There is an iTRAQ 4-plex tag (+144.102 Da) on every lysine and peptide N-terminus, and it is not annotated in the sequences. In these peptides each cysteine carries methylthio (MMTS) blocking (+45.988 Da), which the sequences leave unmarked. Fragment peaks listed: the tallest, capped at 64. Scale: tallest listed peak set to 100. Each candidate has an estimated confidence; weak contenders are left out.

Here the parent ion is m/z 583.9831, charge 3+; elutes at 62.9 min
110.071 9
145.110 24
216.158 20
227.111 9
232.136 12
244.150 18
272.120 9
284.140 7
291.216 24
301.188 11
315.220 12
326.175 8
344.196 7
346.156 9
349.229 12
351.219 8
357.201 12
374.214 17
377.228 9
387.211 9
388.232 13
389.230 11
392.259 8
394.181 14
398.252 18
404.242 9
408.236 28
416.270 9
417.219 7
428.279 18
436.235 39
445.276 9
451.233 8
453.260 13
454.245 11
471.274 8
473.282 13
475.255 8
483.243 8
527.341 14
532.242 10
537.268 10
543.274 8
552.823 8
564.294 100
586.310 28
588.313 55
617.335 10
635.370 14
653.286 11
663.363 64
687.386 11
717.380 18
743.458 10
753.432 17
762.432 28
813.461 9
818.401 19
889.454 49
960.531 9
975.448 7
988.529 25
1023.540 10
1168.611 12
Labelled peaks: [(388.232, "y4"), (717.380, "y7 +NQS"), (889.454, "y9 +AT"), (988.529, "y10 +V"), (436.235, "b3 +AGY"), (564.294, "b4 +Q"), (663.363, "b5 +V"), (762.432, "b6 +V"), (408.236, "a3"), (635.370, "a5"), (145.110, "tag ion")]
Proposed sequence: AGYQVVVATNQSGVGR (firm)
Molecular formula: C72[13C]3H124N23[15N]O24; Calculated mass: 1748.9291 Da; Error: -0.9 ppm; Explained intensity: 38%; Protein: D,D-heptose 1,7-bisphosphate phosphatase (gph1, Q3YA41); Species: Acidithiobacillus ferrooxidans

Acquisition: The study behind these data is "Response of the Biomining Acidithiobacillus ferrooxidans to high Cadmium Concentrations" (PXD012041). Taxonomy: Acidithiobacillus ferrooxidans ATCC 53993. Sample details: strain: ATCC 53993; material: cells; itraq mix: control (114), adapted to 100 mM CdSO4 (115), 60 min shock in 75 mM CdSO4 (116). Digest: trypsin. Measured on TripleTOF 5600.